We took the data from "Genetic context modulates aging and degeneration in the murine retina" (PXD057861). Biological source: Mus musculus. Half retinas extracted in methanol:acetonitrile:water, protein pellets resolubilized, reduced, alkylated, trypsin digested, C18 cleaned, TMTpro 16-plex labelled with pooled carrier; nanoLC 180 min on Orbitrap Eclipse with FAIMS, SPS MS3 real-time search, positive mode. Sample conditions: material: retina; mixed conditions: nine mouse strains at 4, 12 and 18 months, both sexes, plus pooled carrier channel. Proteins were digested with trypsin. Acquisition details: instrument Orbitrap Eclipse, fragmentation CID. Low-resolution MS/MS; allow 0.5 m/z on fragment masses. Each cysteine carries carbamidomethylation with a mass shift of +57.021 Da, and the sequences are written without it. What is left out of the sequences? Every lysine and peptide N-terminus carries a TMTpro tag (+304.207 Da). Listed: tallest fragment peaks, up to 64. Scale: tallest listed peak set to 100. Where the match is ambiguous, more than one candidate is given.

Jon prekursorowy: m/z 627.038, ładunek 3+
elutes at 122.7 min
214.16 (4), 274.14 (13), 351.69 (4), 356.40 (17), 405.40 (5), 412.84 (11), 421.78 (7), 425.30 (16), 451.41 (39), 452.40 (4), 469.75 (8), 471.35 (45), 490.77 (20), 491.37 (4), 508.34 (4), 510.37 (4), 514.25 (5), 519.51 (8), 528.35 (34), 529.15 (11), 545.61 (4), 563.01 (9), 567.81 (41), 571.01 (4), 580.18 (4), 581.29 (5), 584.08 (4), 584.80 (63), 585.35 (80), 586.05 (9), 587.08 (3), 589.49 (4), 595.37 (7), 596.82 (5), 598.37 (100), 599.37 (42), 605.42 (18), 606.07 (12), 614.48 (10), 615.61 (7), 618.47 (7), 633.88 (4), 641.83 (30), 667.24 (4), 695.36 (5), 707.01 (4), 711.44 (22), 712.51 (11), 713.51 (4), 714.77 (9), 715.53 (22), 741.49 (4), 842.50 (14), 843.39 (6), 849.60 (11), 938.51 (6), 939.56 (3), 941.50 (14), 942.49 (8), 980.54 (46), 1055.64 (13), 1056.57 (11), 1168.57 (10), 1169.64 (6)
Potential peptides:
1) YLNFVNLIM[+15.9949]K, high, 99%
Modified residues: oxidation on M9; Chemical formula: C76[13C]14H145N15[15N]4O21S; Bond coverage: 7 of 9; Species: Mus musculus; Precursor neutral mass: 1878.092 Da
Annotated peaks: y1 +K = 451.41; y2 +M[+15.9949] = 598.37; y3 +I = 711.44; y3²⁺ = 356.40; y4²⁺ +L = 412.84; y5 +N = 938.51; y5²⁺ = 469.75; b3 +YLN = 695.36; b4 +F = 842.50; b5 +V = 941.50; b5²⁺ = 471.35; b6 +N = 1055.64; b6²⁺ = 528.35; b7 +L = 1168.57; b7²⁺ = 584.80; b8²⁺ +I = 641.83; b9²⁺ +M[+15.9949] = 714.77; y1 M+1 = 452.40; y2 M+1 = 599.37; y3 M+1 = 712.51; b4 M+1 = 843.39; y5 M+1 = 939.56; b5 M+1 = 942.49; b7 M+1 = 1169.64